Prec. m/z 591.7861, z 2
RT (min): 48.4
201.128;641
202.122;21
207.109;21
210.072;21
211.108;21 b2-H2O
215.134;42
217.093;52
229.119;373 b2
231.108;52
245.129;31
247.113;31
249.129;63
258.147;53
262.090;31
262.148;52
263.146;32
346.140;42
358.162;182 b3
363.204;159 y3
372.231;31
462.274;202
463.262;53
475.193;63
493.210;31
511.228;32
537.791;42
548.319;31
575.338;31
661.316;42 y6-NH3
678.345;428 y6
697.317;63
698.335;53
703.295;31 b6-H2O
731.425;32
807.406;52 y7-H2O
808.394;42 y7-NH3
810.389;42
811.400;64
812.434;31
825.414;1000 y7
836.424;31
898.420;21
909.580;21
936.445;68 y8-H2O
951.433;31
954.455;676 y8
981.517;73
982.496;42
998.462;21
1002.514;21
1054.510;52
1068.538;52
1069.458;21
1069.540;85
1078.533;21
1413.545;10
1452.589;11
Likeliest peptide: DLEFSEVTSR (99%)
Modified residues: none
Precursor error: +1.0 ppm
Matched intensity: 55%
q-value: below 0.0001
Measured neutral mass: 1181.558 Da
Residues the ladder does not order: D1-L2, S5-V7, T8-R10

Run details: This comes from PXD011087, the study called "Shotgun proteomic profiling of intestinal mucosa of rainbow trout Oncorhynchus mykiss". Sample from Oncorhynchus mykiss. Experimental condition: material: posterior intestinal mucosa; treatment: mock exposure (sterile tryptic soya broth); time: 3 days post exposure; extract: FASP tryptic digest. Protease for the digest: trypsin. Instrument = TripleTOF 5600.